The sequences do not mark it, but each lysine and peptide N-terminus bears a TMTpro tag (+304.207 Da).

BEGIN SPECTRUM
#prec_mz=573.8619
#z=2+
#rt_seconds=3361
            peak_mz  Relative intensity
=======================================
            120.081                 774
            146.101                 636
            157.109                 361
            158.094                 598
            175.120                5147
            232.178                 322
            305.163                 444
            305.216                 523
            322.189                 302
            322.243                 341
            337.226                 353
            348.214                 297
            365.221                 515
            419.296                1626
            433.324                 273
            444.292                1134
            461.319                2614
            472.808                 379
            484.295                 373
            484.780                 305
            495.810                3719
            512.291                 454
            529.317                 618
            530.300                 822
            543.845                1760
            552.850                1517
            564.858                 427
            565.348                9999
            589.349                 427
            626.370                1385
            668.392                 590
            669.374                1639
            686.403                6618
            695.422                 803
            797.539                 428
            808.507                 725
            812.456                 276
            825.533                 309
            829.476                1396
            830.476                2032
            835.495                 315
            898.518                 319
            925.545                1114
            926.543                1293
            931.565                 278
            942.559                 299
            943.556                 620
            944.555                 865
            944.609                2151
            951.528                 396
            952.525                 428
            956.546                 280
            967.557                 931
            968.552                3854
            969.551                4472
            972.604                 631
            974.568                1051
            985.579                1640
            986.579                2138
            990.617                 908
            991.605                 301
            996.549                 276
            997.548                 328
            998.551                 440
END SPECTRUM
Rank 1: RPPGLFR (prob. 90%)
Elemental formula: C47[13C]7H88N14[15N]2O11; Calculated monoisotopic mass: 1145.6994 Da; Error: +8.6 ppm; Share of listed intensity explained: 46%; Bonds covered: 4 of 6; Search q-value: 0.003; Protein: G protein-regulated inducer of neurite outgrowth 1 (Gprin1, Q3UNH4)
Ion assignments:
mz,ion
120.081,imm F
157.109,y1-H2O
158.094,y1-NH3
175.120,y1
305.163,y2-NH3
305.216,tag ion
322.189,y2
348.214,b4-NH3^2+
365.221,internal-PPGL
433.324,a1
461.319,b1
512.291,internal-PPGLF
564.858,parent-H2O^2+
565.348,parent-NH3^2+
589.349,y5
669.374,y6-NH3
686.403,y6
695.422,b4-NH3
797.539,a5
808.507,b5-NH3
825.533,b5
944.609,a6
972.604,b6

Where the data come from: Organism of origin: Mus musculus. Sample conditions: run type: fraction series; material: hippocampus; fraction: 1. Proteins were subjected to digestion with trypsin. Instrument: Orbitrap Exploris 480; fragmentation: HCD.